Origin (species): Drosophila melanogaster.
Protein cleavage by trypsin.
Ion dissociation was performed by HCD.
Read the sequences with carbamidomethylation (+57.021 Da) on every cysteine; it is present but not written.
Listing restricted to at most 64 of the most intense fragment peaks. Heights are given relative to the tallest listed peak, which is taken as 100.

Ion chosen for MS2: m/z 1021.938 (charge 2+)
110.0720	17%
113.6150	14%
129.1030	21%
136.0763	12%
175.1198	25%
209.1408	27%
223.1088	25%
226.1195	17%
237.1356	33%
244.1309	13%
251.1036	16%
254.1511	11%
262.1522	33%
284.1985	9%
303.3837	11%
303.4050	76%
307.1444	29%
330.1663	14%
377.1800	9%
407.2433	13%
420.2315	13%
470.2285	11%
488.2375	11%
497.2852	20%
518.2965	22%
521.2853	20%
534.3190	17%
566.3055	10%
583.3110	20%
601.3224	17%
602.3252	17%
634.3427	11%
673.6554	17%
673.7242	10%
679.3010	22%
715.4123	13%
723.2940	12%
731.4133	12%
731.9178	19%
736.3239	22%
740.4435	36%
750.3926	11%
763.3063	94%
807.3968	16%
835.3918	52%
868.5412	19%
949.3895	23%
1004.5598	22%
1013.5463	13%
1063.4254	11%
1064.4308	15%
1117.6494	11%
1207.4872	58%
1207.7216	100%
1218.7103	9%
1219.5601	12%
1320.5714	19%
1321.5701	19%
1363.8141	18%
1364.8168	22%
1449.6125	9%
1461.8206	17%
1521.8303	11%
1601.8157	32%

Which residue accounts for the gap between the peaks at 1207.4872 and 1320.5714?
A gap of 113.0842 fits leucine or isoleucine (L/I), residue mass 113.0841.

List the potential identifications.
SYETNQLGSNWPCEDSR (confidence 99%)

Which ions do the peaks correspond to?
- y(6), 763.3063
- y(10), 1207.4872
- y(2), 262.1522
- a(2), 223.1088
- y(1), 175.1198
- y(7), 949.3895
- y(11), 1320.5714
- y(11)+i, 1321.5701
- b(2), 251.1036
- b(6), 723.2940
- immonium Y, 136.0763
- y(8), 1063.4254
- y(3), 377.1800
Probably co-isolated: HVGLNCGVPIEKPALGINR [z=2] - b(2) 237.1356, b(4) 407.2433, b(5) 521.2853, y(7) 740.4435, y(8) 868.5412, y(11) 1207.7216, y(13) 1363.8141